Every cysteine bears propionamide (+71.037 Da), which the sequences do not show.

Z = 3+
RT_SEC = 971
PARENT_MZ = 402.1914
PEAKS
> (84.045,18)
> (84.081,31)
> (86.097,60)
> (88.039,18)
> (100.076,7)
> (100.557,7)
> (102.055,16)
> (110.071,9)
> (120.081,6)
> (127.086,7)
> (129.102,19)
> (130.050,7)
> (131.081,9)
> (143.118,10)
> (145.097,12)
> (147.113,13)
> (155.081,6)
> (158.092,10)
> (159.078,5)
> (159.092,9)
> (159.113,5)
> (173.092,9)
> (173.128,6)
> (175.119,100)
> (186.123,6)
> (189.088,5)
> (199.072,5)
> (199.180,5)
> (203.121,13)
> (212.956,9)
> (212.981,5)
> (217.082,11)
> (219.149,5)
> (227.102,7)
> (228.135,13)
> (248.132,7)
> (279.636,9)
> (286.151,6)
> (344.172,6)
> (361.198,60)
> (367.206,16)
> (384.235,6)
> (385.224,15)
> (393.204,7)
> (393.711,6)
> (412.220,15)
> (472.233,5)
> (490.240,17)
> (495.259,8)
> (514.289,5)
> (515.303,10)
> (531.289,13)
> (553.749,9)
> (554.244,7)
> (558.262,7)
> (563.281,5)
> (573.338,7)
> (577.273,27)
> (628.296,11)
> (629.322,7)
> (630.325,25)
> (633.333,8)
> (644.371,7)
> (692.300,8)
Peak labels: 84.05 imm(E-H2O), 84.08 imm(K-NH3), 88.04 imm(D), 102.06 imm(E), 158.09 y1-NH3, 159.09 imm(W), 175.12 y1, 186.12 b2, 248.13 b5-H2O++, 344.17 y2-NH3, 361.20 y2, 412.22 b4, 472.23 y3-H2O, 490.24 y3, 495.26 b5-H2O, 577.27 y4, 628.30 b6, 692.30 y5
Best candidate: KGPETDSEWR - 0.99
Molecular formula: C51H77N15O19
Theoretical neutral mass: 1203.5520 Da
Explained intensity: 45%
Bonds covered: 7 of 9
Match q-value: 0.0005
Protein: Eukaryotic translation initiation factor 3 subunit A (EIF3A, A0AAA9S6A7)
Residues: 901-910
Species: Bos taurus

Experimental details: Source organism: Bos taurus. Conditions of this sample: strain: German Holstein; material: kidney cortex and medulla; medium: total mixed ration, 15% crude protein. The digesting enzyme was trypsin. Instrument | Q Exactive HF.